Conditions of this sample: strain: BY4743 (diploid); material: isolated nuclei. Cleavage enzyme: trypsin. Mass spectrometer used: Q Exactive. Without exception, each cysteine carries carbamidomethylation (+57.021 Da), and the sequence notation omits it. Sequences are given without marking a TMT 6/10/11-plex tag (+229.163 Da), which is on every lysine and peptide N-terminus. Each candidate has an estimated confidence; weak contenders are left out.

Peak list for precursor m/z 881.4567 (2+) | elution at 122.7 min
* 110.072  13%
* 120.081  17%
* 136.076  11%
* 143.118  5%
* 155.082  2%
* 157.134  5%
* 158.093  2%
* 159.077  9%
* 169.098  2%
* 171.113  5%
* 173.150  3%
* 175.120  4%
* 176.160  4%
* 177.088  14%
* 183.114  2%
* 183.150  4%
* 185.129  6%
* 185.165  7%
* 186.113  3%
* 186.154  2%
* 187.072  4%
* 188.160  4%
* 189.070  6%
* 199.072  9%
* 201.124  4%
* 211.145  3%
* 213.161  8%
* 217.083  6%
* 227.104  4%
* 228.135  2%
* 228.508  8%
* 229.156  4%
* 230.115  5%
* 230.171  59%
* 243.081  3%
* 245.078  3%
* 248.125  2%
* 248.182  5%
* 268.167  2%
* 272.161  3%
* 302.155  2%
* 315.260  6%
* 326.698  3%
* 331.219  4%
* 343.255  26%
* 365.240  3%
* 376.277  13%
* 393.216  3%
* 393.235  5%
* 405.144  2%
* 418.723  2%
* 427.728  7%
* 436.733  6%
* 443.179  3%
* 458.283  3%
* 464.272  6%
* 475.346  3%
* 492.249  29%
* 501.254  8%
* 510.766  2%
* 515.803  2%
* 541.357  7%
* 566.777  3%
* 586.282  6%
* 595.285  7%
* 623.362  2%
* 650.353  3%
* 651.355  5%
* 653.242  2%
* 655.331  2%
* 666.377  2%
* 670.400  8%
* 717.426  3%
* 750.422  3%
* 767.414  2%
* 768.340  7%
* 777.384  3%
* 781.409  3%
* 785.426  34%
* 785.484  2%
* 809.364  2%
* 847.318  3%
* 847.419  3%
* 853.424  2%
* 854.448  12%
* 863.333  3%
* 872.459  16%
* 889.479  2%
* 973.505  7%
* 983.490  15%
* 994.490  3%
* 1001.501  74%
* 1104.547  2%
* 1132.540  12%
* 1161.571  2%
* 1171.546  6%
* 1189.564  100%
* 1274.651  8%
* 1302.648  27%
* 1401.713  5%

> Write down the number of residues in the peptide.
Its length is 15 residues.

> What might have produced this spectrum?
LPTEDSEMGLVLASA
P(correct): 99%

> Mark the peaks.
int GL-CO at 143.118 | int LA-CO at 157.134 | y2-H2O at 159.077 | int GL at 171.113 | y2 at 177.088 | int LA at 185.129 | int LV-CO at 185.165 | int MG at 189.070 | int SE-H2O at 199.072 | int LV at 213.161 | int SE at 217.083 | y3-H2O at 230.115 | intact tag at 230.171 | int ED at 245.078 | y3 at 248.125 | int LAS at 272.161 | int MGL at 302.155 | a1 at 315.260 | b1 at 343.255 | int SEMG at 405.144 | int PTED at 443.179 | b3 at 541.357 | b4 at 670.400 | b5-H2O at 767.414 | b5 at 785.426 | b6-H2O at 854.448 | b6 at 872.459 | a7 at 973.505 | b7-H2O at 983.490 | b7 at 1001.501 | a8 at 1104.547 | b8 at 1132.540 | a9 at 1161.571 | b9-H2O at 1171.546 | b9 at 1189.564 | a10 at 1274.651 | b10 at 1302.648 | b11 at 1401.713

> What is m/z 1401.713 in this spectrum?
m/z 1401.713 corresponds to b11, i.e. the first 11 residues (LPTEDSEMGLV), charge 1+.

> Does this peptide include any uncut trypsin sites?
Missed sites: 0.

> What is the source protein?
NADH-cytochrome b5 reductase 2 (MCR1, P36060), residues 75 to 89.

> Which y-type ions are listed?
y2 and y3.